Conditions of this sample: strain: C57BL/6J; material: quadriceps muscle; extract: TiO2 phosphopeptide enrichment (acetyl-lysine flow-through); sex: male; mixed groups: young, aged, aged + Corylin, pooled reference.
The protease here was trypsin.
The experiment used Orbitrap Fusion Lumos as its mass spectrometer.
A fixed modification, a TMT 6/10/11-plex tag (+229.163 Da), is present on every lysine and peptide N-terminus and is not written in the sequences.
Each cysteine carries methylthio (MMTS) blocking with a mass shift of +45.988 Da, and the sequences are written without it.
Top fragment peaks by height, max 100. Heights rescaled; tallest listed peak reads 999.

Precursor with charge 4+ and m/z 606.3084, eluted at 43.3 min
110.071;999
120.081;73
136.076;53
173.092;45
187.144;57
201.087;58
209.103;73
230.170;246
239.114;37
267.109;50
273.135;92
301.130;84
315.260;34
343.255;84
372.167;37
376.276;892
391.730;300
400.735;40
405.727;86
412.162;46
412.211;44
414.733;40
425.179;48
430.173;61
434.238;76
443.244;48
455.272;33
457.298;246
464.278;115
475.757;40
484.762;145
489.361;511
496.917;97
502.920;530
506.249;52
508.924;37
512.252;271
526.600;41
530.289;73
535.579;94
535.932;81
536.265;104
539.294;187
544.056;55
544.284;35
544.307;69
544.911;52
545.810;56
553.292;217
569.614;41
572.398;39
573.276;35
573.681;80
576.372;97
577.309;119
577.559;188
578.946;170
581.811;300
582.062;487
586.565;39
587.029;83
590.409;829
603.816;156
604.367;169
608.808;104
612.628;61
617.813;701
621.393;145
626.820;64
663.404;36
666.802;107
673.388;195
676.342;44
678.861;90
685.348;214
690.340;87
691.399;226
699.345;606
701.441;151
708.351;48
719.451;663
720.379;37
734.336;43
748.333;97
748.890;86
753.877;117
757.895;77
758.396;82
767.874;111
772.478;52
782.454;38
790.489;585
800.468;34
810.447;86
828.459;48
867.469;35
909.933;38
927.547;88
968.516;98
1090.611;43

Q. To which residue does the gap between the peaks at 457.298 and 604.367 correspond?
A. Measured gap 147.069 versus residue mass 147.068: a match to phenylalanine (F).

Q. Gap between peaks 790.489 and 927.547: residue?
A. For a gap of 137.058, the match is histidine (H), with residue mass 137.059.

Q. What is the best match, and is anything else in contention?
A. LNFSHGT[+79.9663]HEYHAETIK (prob. 0.90)

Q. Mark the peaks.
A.
immonium H: 110.071
immonium F: 120.081
immonium Y: 136.076
internal-AE-CO: 173.092
internal-AE: 201.087
internal-HA: 209.103
cleaved tag: 230.170
internal-HE-CO: 239.114
internal-HE: 267.109
internal-YH-CO: 273.135
internal-YH: 301.130
a1: 315.260
b1: 343.255
internal-FSH: 372.167
y1: 376.276
b5-H2O^2+: 405.727
internal-HEY-H2O: 412.162
b5^2+: 414.733
internal-HEY: 430.173
b6-H2O^2+: 434.238
b6^2+: 443.244
y6-H2O^2+: 455.272
b2: 457.298
y6^2+: 464.278
b7-H3PO4^2+: 484.762
y2: 489.361
b11^3+: 544.911
y7^2+: 545.810
b8-H3PO4^2+: 553.292
y3-H2O: 572.398
a3: 576.372
precursor-H3PO4^4+: 581.811
precursor-H3PO4^4+ 13C: 582.062
y3: 590.409
b3: 604.367
b9-H3PO4^2+: 617.813
a4: 663.404
b9^2+: 666.802
b4-H2O: 673.388
y9^2+: 678.861
b4: 691.399
b10-H3PO4^2+: 699.345
y4-H2O: 701.441
y4: 719.451
y10-H3PO4^2+: 720.379
b10^2+: 748.333
y11-H3PO4^2+: 748.890
b11-H3PO4^2+: 767.874
y5-H2O: 772.478
y5: 790.489
a5: 800.468
b5-H2O: 810.447
b5: 828.459
b6-H2O: 867.469
y6: 927.547
b7-H3PO4: 968.516
y7: 1090.611